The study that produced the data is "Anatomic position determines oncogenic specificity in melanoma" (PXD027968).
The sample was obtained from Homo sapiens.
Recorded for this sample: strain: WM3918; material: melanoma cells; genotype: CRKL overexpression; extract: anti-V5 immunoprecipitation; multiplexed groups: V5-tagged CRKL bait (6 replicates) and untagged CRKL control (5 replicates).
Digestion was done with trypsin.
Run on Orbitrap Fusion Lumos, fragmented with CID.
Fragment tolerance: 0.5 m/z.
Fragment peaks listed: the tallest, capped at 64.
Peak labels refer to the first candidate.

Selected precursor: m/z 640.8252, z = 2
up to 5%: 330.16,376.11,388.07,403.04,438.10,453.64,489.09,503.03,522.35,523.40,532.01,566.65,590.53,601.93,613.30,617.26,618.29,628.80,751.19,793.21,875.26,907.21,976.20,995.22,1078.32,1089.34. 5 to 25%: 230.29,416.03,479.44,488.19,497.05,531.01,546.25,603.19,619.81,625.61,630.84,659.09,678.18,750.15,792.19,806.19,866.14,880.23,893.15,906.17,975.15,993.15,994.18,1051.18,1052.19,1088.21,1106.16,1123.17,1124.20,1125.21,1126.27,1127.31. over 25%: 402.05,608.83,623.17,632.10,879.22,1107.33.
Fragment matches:
- 402.05: b2
- 403.04: b2 isotope
- 503.03: a3
- 531.01: b3
- 532.01: b3 isotope
- 603.19: y5
- 678.18: b4
- 750.15: y6
- 751.19: y6 isotope
- 792.19: b5
- 793.21: b5 isotope
- 879.22: y7
- 880.23: y7 isotope
- 906.17: b6
- 907.21: b6 isotope
- 975.15: b7-H2O
- 993.15: b7
- 1078.32: a8
- 1088.21: b8-H2O
Assignment: (tmt)-GDEFNNSIR
Confidence in the match: 0.99
Other contenders: none close
Modifications: a TMT 6/10/11-plex tag on the N-terminus; Calculated mass: 1279.6360 Da; Intensity explained: 26%; Residues whose order the peaks leave open: G1-D2, I8-R9